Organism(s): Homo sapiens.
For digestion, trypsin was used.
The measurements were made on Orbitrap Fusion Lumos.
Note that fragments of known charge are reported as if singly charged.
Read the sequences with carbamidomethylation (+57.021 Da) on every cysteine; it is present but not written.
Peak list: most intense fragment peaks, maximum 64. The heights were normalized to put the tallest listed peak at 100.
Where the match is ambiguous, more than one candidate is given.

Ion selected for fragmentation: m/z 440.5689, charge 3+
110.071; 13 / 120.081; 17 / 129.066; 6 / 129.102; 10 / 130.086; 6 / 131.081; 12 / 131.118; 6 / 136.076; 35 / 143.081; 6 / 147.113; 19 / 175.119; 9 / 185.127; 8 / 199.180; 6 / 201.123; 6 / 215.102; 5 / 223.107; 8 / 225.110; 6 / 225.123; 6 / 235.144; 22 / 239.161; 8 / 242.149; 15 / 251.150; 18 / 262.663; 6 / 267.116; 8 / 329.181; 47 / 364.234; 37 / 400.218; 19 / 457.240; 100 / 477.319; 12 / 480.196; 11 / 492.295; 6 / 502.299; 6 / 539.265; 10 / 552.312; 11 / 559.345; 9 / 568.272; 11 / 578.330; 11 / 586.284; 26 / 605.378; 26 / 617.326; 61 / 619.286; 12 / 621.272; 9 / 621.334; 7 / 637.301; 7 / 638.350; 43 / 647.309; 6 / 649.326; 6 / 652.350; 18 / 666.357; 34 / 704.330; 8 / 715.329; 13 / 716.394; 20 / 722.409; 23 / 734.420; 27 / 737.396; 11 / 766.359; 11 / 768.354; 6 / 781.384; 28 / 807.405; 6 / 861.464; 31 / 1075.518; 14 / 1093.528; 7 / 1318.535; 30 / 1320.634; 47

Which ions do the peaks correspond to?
[(457.24, "y5"), (329.18, "y3"), (364.23, "b3"), (734.42, "b6"), (586.28, "y6"), (605.38, "b5"), (400.22, "y4"), (242.15, "y2"), (1075.52, "y10-H2O"), (715.33, "y7"), (110.07, "immonium H"), (477.32, "b4"), (568.27, "y6-H2O"), (185.13, "y1"), (239.16, "b4(2+)"), (1093.53, "y10"), (492.30, "int. IHLQ"), (199.18, "a2"), (225.12, "y2-NH3")]

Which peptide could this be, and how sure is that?
IIHLQEEGASGR[Label:13C(6)15N(4)] (near certain, 99%)

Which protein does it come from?
Diacylglycerol lipase-beta (DAGLB, Q8NCG7), residues 596 to 607.

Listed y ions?
y1, y2, y3, y4, y5, y6, y7 and y10.

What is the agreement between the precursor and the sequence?
Against the calculated m/z of 440.5696, the error is -1.5 ppm.